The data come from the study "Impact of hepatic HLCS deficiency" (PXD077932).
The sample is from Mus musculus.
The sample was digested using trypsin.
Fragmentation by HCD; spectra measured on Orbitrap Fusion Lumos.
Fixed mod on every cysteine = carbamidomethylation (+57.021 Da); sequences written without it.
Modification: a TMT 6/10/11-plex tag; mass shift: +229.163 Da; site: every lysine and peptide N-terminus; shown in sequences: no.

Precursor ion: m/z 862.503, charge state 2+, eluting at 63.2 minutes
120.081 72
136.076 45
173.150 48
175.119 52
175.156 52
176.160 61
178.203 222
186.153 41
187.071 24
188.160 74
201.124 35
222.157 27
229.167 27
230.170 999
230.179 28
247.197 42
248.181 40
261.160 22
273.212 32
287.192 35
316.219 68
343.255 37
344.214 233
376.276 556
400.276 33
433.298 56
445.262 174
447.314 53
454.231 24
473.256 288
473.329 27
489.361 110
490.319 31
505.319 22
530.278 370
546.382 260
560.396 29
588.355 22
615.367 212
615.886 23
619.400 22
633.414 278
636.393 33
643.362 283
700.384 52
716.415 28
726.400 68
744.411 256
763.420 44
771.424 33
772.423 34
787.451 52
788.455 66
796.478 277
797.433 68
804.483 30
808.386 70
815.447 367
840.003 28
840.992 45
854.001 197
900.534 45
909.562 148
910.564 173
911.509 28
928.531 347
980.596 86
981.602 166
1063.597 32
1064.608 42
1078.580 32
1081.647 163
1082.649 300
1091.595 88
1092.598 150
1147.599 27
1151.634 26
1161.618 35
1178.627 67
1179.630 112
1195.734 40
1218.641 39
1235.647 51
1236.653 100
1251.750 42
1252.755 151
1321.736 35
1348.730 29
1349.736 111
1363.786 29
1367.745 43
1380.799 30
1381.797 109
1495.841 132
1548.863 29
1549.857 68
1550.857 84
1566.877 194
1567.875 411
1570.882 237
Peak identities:
376.276: y1 +K
489.361: y2 +L
546.382: y3 +G
633.414: y4 +S
796.478: y5 +Y
909.562: y6 +L
980.596: y7 +A
1081.647: y8 +T
1251.750: y10 +GI
1380.799: y11 +E
344.214: b1 +N
473.256: b2 +E
530.278: b3 +G
643.362: b4 +I
744.411: b5 +T
815.447: b6 +A
928.531: b7 +L
1091.595: b8 +Y
1178.627: b9 +S
1235.647: b10 +G
1348.730: b11 +L
726.400: b5-H2O
797.433: b6-H2O
911.509: b7-NH3
316.219: a1
445.262: a2
615.367: a4
716.415: a5
787.451: a6
900.534: a7
1063.597: a8
187.071: internal-EG
136.076: imm(Y)
230.170: intact tag
Proposed sequence: NEGITALYSGLK (0.99)
Chemical formula: C72[13C]8H132N16[15N]2O23; Backbone bonds with an ion: 11 of 11; Protein: Mitochondrial ornithine transporter 1 (Slc25a15, Q9WVD5); Position in protein: 259-270; Protein's organism: Mus musculus